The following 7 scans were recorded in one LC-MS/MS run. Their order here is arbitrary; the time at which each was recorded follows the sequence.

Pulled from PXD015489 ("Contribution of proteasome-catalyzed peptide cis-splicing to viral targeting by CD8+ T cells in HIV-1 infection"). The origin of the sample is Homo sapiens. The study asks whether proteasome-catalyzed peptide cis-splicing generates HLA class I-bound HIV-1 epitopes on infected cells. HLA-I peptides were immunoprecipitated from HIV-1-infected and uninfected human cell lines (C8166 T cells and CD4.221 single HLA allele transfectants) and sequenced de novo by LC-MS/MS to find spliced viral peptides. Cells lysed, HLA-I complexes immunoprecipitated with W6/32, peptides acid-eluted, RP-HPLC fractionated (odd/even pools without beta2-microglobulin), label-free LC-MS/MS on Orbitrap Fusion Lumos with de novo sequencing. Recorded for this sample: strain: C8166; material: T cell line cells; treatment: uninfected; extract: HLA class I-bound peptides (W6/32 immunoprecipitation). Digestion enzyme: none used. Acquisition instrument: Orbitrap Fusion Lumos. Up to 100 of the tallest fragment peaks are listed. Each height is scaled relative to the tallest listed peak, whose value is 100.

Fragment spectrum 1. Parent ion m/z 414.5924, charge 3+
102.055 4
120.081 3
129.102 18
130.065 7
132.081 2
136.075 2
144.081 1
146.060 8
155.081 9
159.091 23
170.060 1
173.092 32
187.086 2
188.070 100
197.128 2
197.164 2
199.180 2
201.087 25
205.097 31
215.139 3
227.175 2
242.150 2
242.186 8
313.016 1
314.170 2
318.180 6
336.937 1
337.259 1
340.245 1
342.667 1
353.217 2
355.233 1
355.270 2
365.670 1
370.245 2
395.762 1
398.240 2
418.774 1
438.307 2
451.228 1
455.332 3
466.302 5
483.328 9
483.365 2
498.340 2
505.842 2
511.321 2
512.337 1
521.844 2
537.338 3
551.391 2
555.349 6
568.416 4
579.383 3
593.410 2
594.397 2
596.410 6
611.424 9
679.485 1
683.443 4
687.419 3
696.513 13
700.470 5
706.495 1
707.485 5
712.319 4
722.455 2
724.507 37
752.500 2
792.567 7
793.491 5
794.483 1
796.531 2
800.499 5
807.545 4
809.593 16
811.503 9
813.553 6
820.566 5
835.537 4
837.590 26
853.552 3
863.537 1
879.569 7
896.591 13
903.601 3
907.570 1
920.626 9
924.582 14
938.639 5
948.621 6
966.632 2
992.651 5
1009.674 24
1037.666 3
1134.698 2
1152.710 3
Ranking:
- AELKLKQLLW (99%)
Fragment assignments:
205.097 → y1
318.180 → y2
687.419 → y5
800.499 → y6
201.087 → b2
314.170 → b3
555.349 → b5
683.443 → b6
811.503 → b7
924.582 → b8
1037.666 → b9
187.086 → y1-H2O
1152.710 → y9-H2O
537.338 → b5-H2O
793.491 → b7-H2O
794.483 → b7-NH3
173.092 → a2
896.591 → a8
1009.674 → a9
355.233 → int. QLL
355.270 → int. LKL
370.245 → int. LKQ
483.328 → int. LKQL
483.365 → int. LKLK
498.340 → int. KLKQ
102.055 → imm(E)
159.091 → imm(W)
RT (min): 61.0

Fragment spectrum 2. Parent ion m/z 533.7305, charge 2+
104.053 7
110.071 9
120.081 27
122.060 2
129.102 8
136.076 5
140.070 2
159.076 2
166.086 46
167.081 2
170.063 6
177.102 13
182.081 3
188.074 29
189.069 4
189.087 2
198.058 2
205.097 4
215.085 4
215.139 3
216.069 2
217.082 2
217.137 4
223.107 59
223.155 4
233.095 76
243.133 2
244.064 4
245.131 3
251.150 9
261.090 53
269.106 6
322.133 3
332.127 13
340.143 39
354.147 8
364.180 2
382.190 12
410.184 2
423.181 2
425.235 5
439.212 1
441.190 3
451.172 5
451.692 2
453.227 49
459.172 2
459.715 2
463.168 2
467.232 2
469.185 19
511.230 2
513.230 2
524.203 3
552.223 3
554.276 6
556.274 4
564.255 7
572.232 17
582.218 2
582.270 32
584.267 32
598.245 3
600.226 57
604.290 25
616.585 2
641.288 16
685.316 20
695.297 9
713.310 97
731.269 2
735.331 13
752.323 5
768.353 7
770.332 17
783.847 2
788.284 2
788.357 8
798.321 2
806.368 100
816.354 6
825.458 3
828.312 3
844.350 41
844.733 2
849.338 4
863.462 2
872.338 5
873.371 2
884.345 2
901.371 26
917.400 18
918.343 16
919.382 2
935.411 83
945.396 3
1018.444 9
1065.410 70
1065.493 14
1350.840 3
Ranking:
- MEAMHIMGF (99%)
Fragment assignments:
166.086 → y1
223.107 → y2
354.147 → y3
467.232 → y4
604.290 → y5
735.331 → y6
806.368 → y7
935.411 → y8
261.090 → b2
332.127 → b3
463.168 → b4
600.226 → b5
713.310 → b6
844.350 → b7
901.371 → b8
205.097 → y2-H2O
917.400 → y8-H2O
582.218 → b5-H2O
695.297 → b6-H2O
233.095 → a2
572.232 → a5
685.316 → a6
816.354 → a7
873.371 → a8
189.069 → int. MG
217.137 → int. IM-CO
223.155 → int. HI-CO
245.131 → int. IM
251.150 → int. HI
269.106 → int. MH
340.143 → int. AMH
382.190 → int. MHI
439.212 → int. HIMG
453.227 → int. AMHI
469.185 → int. EAMH
513.230 → int. MHIM
104.053 → imm(M)
110.071 → imm(H)
120.081 → imm(F)
RT (min): 68.9

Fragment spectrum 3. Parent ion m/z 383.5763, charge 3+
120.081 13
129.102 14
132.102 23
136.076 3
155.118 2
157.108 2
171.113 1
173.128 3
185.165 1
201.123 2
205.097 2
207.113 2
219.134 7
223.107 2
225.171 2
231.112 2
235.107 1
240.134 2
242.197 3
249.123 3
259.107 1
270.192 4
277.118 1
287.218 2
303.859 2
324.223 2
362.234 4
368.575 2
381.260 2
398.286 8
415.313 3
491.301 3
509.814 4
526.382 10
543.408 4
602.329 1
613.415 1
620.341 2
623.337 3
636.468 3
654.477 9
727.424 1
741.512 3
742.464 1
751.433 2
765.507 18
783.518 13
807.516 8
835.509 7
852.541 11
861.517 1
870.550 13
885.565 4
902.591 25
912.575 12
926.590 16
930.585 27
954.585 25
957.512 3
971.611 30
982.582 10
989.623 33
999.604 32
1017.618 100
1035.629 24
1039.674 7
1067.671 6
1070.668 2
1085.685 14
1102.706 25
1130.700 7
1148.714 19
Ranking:
- RLKKKEFSL (99%)
Fragment assignments:
132.102 → y1
219.134 → y2
623.337 → y5
751.433 → y6
270.192 → b2
398.286 → b3
526.382 → b4
654.477 → b5
783.518 → b6
930.585 → b7
1017.618 → b8
201.123 → y2-H2O
861.517 → y7-H2O
381.260 → b3-NH3
636.468 → b5-H2O
765.507 → b6-H2O
912.575 → b7-H2O
999.604 → b8-H2O
242.197 → a2
902.591 → a7
989.623 → a8
1148.714 → p
207.113 → int. FS-CO
235.107 → int. FS
249.123 → int. EF-CO
259.107 → int. EF-H2O
277.118 → int. EF
120.081 → imm(F)
RT (min): 26.8

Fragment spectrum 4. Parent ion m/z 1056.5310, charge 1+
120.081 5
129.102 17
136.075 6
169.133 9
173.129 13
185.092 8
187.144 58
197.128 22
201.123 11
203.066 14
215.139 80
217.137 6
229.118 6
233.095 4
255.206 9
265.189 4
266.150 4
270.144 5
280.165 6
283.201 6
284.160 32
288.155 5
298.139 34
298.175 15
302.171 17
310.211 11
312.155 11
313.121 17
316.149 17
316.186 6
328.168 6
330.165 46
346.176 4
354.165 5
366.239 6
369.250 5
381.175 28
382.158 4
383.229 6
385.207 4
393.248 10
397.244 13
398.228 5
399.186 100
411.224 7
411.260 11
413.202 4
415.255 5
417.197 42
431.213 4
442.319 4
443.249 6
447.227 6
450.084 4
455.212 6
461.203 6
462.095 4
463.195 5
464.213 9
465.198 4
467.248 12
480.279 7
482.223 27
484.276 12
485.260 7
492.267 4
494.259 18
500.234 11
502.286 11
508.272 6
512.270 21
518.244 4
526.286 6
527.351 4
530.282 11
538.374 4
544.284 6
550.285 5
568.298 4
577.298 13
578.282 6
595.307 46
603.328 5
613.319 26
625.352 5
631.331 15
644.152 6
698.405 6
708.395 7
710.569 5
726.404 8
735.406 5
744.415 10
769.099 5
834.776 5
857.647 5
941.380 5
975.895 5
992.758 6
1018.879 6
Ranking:
- TLDSITLMY (99%)
Fragment assignments:
313.121 → y2
215.139 → b2
330.165 → b3
417.197 → b4
530.282 → b5
631.331 → b6
744.415 → b7
399.186 → b4-H2O
512.270 → b5-H2O
613.319 → b6-H2O
726.404 → b7-H2O
187.144 → a2
302.171 → a3
502.286 → a5
298.139 → int. LDS-H2O
316.149 → int. LDS
328.168 → int. TLM-H2O
346.176 → int. TLM
415.255 → int. SITL
136.075 → imm(Y)
RT (min): 81.9

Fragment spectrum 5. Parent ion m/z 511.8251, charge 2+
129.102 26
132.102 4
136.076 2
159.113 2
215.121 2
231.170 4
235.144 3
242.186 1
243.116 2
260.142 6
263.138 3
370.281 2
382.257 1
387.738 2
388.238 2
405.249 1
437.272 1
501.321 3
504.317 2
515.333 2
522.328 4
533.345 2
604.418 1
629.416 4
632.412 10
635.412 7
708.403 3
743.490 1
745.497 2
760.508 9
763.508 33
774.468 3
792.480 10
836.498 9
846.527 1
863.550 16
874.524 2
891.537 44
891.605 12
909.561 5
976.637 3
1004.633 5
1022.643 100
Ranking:
- MKKLKYVL (99%)
Fragment assignments:
132.102 → y1
231.170 → y2
522.328 → y4
635.412 → y5
763.508 → y6
382.257 → y6 2+
891.605 → y7
260.142 → b2
388.238 → b3
501.321 → b4
629.416 → b5
792.480 → b6
504.317 → y4-H2O
243.116 → b2-NH3
774.468 → b6-H2O
387.738 → b6-H2O 2+
874.524 → b7-NH3
437.272 → b7-H2O 2+
1022.643 → p
235.144 → int. YV-CO
242.186 → int. KL
263.138 → int. YV
370.281 → int. KKL
405.249 → int. LKY
533.345 → int. KLKY
136.076 → imm(Y)
RT (min): 31.4

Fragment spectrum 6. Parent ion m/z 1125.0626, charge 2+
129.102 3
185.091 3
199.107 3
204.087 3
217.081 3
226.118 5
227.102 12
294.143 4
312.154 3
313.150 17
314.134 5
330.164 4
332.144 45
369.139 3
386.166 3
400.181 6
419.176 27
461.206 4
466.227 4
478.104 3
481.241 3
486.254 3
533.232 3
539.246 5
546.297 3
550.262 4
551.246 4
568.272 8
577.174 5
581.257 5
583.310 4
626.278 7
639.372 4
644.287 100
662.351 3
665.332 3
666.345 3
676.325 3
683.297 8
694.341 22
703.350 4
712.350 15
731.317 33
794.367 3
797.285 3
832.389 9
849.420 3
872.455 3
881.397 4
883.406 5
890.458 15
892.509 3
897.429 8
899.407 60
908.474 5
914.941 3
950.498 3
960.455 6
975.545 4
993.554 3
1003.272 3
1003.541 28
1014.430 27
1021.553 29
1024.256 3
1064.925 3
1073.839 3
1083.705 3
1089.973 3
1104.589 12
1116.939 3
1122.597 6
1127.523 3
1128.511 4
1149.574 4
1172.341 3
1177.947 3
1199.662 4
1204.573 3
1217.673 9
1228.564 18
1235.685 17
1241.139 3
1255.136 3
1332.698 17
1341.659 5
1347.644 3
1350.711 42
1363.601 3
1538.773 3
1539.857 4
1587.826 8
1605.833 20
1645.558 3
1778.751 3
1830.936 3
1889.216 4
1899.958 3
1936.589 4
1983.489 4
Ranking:
- EPKEDLPVITIDPASPQSPES (99%)
Fragment assignments:
332.144 → y3
419.176 → y4
644.287 → y6
731.317 → y7
899.407 → y9
1014.430 → y10
1127.523 → y11
1228.564 → y12
1341.659 → y13
227.102 → b2
712.350 → b6
908.474 → b8
1021.553 → b9
1122.597 → b10
1235.685 → b11
1350.711 → b12
1605.833 → b15
1830.936 → b17
217.081 → y2-H2O
314.134 → y3-H2O
626.278 → y6-H2O
881.397 → y9-H2O
466.227 → b4-H2O
581.257 → b5-H2O
694.341 → b6-H2O
890.458 → b8-H2O
1003.541 → b9-H2O
1104.589 → b10-H2O
1217.673 → b11-H2O
1332.698 → b12-H2O
1587.826 → b15-H2O
1899.958 → b18-H2O
199.107 → a2
993.554 → a9
185.091 → int. SP
226.118 → int. PQ
312.154 → int. TID-H2O
313.150 → int. SPQ
330.164 → int. TID
400.181 → int. SPQS
481.241 → int. PASPQ
486.254 → int. KEDL
539.246 → int. PQSPE
568.272 → int. PASPQS
583.310 → int. PKEDL
639.372 → int. PVITID
RT (min): 65.3

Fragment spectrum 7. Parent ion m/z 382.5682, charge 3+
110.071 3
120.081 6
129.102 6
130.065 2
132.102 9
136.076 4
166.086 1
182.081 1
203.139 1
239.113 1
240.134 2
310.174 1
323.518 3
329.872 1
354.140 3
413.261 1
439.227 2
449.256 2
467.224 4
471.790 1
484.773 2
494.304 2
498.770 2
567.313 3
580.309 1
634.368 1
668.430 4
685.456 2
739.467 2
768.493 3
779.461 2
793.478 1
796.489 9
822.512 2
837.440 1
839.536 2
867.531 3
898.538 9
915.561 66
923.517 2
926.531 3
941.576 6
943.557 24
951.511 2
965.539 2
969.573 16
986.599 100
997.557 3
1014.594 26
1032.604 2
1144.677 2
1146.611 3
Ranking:
- RQKVRQFAL (99%)
Fragment assignments:
132.102 → y1
203.139 → y2
634.368 → y5
413.261 → b3
668.430 → b5
796.489 → b6
943.557 → b7
1014.594 → b8
779.461 → b6-NH3
926.531 → b7-NH3
768.493 → a6
915.561 → a7
986.599 → a8
120.081 → imm(F)
Likely interfering peptide: HTDILKEKY/3 at m/z 382.88, with y1 182.081, b2 239.113, y2 310.174, b3 354.140, b4 467.224, y4 567.313, b5 580.309, y6 793.478, b7 837.440, b8 965.539
RT (min): 28.6